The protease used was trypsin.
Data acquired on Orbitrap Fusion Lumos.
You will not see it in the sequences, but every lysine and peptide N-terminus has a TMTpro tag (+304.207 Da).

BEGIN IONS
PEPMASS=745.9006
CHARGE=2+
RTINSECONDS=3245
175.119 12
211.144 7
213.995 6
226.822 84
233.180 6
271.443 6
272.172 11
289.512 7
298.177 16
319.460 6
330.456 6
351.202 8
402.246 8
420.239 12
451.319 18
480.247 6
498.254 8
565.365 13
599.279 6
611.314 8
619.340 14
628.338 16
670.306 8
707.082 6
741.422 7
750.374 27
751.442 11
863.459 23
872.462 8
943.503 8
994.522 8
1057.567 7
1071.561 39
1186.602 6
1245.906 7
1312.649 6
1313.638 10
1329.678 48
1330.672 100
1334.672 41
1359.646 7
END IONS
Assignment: DQAMIPEVQR [0.99]
Precursor mass error: -1.1 ppm; Matched intensity: 28%; Cleavages seen: 7 of 9; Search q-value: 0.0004
Peak annotations:
| m/z | ion |
|---|---|
| 175.119 | y1 |
| 402.246 | y3 |
| 628.338 | y5 |
| 741.422 | y6 |
| 872.462 | y7 |
| 943.503 | y8 |
| 1071.561 | y9 |
| 420.239 | b1 |
| 619.340 | b3 |
| 750.374 | b4 |
| 863.459 | b5 |
| 611.314 | y5-NH3 |